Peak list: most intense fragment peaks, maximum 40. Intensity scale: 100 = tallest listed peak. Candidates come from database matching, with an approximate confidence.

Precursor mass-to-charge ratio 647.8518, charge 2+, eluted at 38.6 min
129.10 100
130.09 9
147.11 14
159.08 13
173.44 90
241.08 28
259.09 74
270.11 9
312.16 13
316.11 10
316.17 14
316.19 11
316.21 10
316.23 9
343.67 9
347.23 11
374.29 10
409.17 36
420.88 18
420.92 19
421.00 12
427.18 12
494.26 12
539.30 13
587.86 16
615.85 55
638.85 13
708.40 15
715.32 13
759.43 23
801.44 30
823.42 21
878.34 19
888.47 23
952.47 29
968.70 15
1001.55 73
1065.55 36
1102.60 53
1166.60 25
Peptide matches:
1. KTIEDTLM[+15.9949]TVK, probability 0.99
Modifications: oxidation on M8; Error: +3.1 ppm; Intensity explained: 53%; Bonds covered: 8 of 10; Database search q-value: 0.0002; Protein's organism: Homo sapiens; Observed mass: 1293.689 Da; Residues the ladder does not order: T6-L7, T9-V10
Fragment assignments: 129.10 -> y1-H2O, 1001.55 -> y9-CH4SO, 615.85 -> prec-CH4SO++, 1102.60 -> y10-CH4SO, 1065.55 -> y9, 801.44 -> b7, 952.47 -> y8, 1166.60 -> y10, 759.43 -> y7-CH4SO, 888.47 -> y8-CH4SO, 823.42 -> y7, 708.40 -> y6, 147.11 -> y1, 638.85 -> prec-H2O++, 494.26 -> y4, 347.23 -> y3, 130.09 -> y1-NH3

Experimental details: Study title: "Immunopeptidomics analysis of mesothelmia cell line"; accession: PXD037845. In terms of species, the sample is from Homo sapiens. The samples were not digested with a protease. Which instrument? Orbitrap Fusion.